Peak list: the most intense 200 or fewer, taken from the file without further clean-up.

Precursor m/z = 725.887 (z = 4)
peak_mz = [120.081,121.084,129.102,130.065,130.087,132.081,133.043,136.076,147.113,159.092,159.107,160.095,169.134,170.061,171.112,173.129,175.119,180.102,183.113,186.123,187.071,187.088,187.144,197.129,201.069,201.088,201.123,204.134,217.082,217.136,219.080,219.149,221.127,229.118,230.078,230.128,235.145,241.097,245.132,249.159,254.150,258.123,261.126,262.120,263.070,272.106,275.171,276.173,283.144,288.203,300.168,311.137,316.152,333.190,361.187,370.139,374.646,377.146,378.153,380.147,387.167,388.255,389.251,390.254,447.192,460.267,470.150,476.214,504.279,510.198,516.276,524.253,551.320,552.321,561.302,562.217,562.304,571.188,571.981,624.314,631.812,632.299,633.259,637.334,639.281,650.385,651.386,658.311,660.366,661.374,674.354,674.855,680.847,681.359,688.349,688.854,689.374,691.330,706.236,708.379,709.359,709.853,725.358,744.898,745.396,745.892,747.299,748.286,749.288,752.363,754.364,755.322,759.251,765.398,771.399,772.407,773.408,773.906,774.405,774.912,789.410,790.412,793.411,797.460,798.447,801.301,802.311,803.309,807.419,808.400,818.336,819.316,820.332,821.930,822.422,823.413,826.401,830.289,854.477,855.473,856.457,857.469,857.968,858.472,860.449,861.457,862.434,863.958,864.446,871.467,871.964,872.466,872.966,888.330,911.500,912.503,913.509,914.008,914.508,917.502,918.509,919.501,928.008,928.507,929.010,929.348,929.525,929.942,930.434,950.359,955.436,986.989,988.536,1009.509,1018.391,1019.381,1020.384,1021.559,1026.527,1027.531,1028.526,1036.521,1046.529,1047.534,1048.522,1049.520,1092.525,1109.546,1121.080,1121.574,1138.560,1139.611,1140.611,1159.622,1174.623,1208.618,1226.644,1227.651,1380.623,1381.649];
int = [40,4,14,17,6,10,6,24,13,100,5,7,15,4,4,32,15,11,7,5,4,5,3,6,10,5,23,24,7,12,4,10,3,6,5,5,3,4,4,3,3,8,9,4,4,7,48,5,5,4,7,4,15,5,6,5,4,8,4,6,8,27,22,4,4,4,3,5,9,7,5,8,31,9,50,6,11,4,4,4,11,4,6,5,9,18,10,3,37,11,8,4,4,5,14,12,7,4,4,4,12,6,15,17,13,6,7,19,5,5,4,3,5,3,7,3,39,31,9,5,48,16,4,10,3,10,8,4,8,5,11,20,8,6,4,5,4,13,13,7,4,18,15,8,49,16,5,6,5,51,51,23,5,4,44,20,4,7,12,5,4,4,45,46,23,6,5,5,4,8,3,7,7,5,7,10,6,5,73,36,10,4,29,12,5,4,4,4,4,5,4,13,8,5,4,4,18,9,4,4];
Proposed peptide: KERGPEEEHLGILGPVIWAEVGDTIR (confident, 99%)
Calculated monoisotopic mass: 2899.5192 Da
Bond coverage: 16 of 25
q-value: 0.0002
Source protein: Ceruloplasmin (CP, P00450)
Position in protein: 437-462
Species: Homo sapiens
Measured neutral mass: 2899.519 Da
Assigned peaks: 175.119 [y1] | 288.203 [y2] | 389.251 [y3] | 504.279 [y4] | 561.302 [y5] | 660.366 [y6] | 789.410 [y7] | 860.449 [y8] | 1046.529 [y9] | 1159.622 [y10] | 826.401 [b7] | 631.812 [b11^2] | 688.349 [b12^2] | 744.898 [b13^2] | 773.408 [b14^2] | 821.930 [b15^2] | 871.467 [b16^2] | 928.008 [b17^2] | 1121.080 [b20^2] | 186.123 [y3-H2O^2] | 771.399 [y7-H2O] | 808.400 [b7-H2O] | 919.501 [b17-NH3^2] | 254.150 [int(GPV)] | 387.167 [int(WAE)] | 159.092 [immonium W] | 160.095 [immonium W+i] | 390.254 [y3+i] | 562.304 [y5+i] | 661.374 [y6+i] | 688.854 [b12^2+i] | 745.396 [b13^2+i] | 745.892 [b13^2+2i] | 772.407 [y7-H2O+i] | 773.906 [b14^2+i] | 774.405 [b14^2+2i] | 774.912 [b14^2+3i] | 790.412 [y7+i] | 861.457 [y8+i] | 871.964 [b16^2+i] | 872.466 [b16^2+2i] | 872.966 [b16^2+3i] | 928.507 [b17^2+i] | 929.010 [b17^2+2i] | 1047.534 [y9+i] | 1121.574 [b20^2+i]

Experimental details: Species sampled: Homo sapiens. Recorded for this sample: material: serum; clinical group: HLA-conferred type 1 diabetes risk; time: time of delivery. Cleaved with trypsin. The peptide ions were fragmented by HCD; the mass spectrometer was Q Exactive HF.